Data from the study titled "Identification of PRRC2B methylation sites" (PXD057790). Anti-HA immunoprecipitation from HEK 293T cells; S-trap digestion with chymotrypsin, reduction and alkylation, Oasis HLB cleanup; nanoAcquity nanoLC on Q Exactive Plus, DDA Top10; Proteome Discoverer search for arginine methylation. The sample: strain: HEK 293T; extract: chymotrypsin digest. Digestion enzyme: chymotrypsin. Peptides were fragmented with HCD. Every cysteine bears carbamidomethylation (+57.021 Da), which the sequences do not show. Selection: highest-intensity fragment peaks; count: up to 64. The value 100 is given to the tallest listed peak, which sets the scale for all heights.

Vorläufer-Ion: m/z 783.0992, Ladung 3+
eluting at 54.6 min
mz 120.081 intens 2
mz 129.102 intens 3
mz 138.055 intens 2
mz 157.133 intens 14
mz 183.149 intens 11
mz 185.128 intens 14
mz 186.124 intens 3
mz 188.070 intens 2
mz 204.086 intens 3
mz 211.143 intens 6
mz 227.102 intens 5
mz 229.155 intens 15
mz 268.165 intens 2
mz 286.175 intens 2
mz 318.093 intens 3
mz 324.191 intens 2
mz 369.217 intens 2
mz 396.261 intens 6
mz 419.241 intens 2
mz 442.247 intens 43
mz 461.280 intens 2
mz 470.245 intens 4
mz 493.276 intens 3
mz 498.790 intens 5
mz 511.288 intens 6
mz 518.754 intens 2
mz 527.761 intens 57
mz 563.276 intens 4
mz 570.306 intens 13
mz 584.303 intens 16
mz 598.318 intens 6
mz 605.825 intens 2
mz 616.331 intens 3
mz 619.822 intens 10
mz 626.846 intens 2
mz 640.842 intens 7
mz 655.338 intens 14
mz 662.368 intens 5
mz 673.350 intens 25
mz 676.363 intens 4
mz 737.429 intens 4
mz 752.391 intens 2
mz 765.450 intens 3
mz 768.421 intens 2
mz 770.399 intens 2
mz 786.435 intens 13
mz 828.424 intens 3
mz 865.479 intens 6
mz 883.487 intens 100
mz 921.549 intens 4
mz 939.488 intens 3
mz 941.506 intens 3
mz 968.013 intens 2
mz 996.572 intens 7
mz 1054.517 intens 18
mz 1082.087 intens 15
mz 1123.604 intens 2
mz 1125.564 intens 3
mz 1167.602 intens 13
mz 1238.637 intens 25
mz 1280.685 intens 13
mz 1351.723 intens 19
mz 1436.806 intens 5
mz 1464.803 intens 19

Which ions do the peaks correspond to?
229.16 [y_2], 286.18 [y_3], 616.33 [y_6], 673.35 [y_7], 786.44 [y_8], 883.49 [y_9], 442.25 [y_9 2+], 996.57 [y_10], 498.79 [y_10 2+], 1082.09 [y_20 2+], 185.13 [b_2], 921.55 [b_8], 461.28 [b_8 2+], 1123.60 [b_10], 1238.64 [b_11], 619.82 [b_11 2+], 1351.72 [b_12], 676.36 [b_12 2+], 1464.80 [b_13], 211.14 [y_2-H2O], 268.17 [y_3-H2O], 598.32 [y_6-H2O], 655.34 [y_7-H2O], 768.42 [y_8-H2O], 865.48 [y_9-H2O], 157.13 [a_2], 1436.81 [a_13], 186.12 [int GK], 227.10 [int PE], 318.09 [int SDD], 396.26 [int PLGK], 511.29 [int PLGKD], 737.43 [int PELRLQ]

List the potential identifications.
  IAPELRLQSDDILPLGKDSGPL: almost certain

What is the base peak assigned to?
Peak at m/z 883.487, assigned y_9: the last 9 residues (PLGKDSGPL), charge 1+.

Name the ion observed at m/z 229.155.
m/z 229.155 is due to y_2, that is, the last 2 residues (PL), charge 1+.